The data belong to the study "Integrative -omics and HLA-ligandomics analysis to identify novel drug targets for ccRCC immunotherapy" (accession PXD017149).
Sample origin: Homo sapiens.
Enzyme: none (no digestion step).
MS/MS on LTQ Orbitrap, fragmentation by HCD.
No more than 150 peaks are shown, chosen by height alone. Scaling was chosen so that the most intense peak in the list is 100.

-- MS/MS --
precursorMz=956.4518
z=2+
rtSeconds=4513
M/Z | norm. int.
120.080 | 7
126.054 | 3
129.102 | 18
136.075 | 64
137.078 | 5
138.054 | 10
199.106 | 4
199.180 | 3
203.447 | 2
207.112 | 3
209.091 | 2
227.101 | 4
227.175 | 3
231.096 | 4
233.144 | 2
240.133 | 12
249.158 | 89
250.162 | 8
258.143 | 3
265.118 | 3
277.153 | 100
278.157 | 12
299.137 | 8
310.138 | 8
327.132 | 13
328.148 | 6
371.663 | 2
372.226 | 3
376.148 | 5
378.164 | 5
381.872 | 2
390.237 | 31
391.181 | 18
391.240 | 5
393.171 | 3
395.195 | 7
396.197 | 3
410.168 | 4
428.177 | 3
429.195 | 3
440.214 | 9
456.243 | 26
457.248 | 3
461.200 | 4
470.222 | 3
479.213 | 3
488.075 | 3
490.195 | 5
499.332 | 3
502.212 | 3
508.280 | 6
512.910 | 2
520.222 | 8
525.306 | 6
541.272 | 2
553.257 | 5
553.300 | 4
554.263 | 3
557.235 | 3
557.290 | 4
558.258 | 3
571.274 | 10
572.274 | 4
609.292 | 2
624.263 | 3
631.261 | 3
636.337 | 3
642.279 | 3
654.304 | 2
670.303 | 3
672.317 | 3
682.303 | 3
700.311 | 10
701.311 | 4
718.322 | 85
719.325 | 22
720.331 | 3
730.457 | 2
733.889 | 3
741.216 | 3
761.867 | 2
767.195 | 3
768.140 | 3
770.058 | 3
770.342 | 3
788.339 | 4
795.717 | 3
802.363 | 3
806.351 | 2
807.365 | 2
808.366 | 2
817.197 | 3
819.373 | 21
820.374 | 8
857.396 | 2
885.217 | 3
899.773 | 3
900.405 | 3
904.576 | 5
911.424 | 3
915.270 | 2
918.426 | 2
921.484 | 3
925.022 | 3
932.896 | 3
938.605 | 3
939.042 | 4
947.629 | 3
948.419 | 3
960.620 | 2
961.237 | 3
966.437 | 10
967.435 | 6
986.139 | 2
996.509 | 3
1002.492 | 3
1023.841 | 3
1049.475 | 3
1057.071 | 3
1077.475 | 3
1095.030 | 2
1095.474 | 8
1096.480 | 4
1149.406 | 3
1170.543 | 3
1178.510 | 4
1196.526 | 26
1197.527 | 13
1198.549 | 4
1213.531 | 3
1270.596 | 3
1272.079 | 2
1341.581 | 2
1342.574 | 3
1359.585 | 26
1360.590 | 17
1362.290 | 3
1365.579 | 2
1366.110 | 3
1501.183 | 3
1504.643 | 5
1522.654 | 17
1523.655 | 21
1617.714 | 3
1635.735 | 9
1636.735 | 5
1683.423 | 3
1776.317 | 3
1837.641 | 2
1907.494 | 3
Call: YLLYYTEFTPTEKDE
ID confidence: very strong, 99%
Modified residues: none
Theoretical neutral mass: 1910.8826 Da
Mass error: +3.4 ppm
Bonds covered: 10 of 14
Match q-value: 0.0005
Protein match: Beta-2-microglobulin (B2M, P61769)
Protein positions: 83-97
Protein's organism: Homo sapiens
Neutral mass: 1910.889 Da
Order not shown by the fragments: Y1-L2, P10-T11, K13-E15
Annotation: immonium F (120.08), immonium Y (136.08), immonium Y isotope (137.08), int(TP) (199.11), int(LL-CO) (199.18), int(LL) (227.18), int(TE) (231.10), int(EK-H2O) (240.13), a2 (249.16), a2 isotope (250.16), int(EK) (258.14), int(YT) (265.12), b2 (277.15), b2 isotope (278.16), int(YY-CO) (299.14), int(PTE-H2O) (310.14), int(YY) (327.13), int(PTE) (328.15), b3-H2O (372.23), int(TEF) (378.16), b3 (390.24), y3 (391.18), b3 isotope (391.24), int(YYT-H2O) (410.17), int(YYT) (428.18), int(TPTE) (429.20), int(LYY) (440.21), int(PTEK) (456.24), int(PTEK) isotope (457.25), int(TEFT) (479.21), y4-H2O (502.21), y4 (520.22), a4 (525.31), b4 (553.30), int(PTEKD) (571.27), int(PTEKD) isotope (572.27), y6-H2O (700.31), y6-H2O isotope (701.31), y6 (718.32), y6 isotope (719.33), y6 2nd isotope (720.33), y7 (819.37), y7 isotope (820.37), y8-H2O (948.42), y8 (966.44), y8 isotope (967.44), y9-H2O (1077.48), y9 (1095.47), y9 isotope (1096.48), y10-H2O (1178.51), y10 (1196.53), y10 isotope (1197.53), y11-H2O (1341.58), y11-NH3 (1342.57), y11 (1359.59), y11 isotope (1360.59), y12-H2O (1504.64), y12 (1522.65), y12 isotope (1523.66), y13-H2O (1617.71), y13 (1635.74), y13 isotope (1636.74)